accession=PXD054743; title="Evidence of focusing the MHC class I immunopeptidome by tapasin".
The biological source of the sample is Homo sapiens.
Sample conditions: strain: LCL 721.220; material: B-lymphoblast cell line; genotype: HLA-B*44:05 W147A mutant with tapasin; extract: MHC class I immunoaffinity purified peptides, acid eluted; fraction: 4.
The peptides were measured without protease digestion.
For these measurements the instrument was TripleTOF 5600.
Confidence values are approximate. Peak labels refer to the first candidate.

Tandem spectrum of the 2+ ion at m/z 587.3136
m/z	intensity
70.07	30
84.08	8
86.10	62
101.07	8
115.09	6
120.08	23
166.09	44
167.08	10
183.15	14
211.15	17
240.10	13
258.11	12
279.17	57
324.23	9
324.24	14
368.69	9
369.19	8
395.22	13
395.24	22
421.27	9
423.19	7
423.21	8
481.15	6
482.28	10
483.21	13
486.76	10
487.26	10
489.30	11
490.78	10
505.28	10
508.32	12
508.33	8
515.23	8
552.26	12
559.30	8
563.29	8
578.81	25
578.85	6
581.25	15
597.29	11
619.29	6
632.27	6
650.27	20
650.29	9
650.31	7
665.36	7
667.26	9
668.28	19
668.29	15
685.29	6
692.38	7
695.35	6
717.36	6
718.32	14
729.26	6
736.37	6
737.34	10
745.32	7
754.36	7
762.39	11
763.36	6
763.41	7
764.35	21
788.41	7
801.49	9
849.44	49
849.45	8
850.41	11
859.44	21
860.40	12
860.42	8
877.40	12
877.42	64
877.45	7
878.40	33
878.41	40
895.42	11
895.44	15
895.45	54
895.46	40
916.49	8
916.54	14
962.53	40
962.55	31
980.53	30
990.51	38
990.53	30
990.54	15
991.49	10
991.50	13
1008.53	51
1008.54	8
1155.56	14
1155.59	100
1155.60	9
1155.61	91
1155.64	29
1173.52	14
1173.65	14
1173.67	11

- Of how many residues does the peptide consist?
  10 residues.

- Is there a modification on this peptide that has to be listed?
  No, there is none to report.

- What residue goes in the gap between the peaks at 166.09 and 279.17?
  The spacing comes out at 113.08. That corresponds to leucine or isoleucine (L/I), residue mass 113.08.

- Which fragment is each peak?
  166.09 = y1, 279.17 = y2, 489.30 = y4, 801.49 = y7, 916.49 = y8, 258.11 = b2, 685.29 = b6, 895.45 = b8, 1008.54 = b9, 240.10 = b2-H2O, 483.21 = b4-H2O, 581.25 = b5-NH3, 668.29 = b6-NH3, 764.35 = b7-H2O, 877.45 = b8-H2O, 878.41 = b8-NH3, 990.53 = b9-H2O, 991.50 = b9-NH3, 101.07 = a1, 980.53 = a9, 578.81 = prec-NH3++, 324.23 = int PLL, 395.22 = int PSPL, 508.32 = int PSPLL, 86.10 = imm. L/I, 120.08 = imm. F

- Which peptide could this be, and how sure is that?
  #1 QEDKPSPLLF: 99%

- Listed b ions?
  b2, b6, b8 and b9.

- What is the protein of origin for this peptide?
  Serine/threonine-protein kinase ICK (CILK1, Q9UPZ9), residues 365 to 374.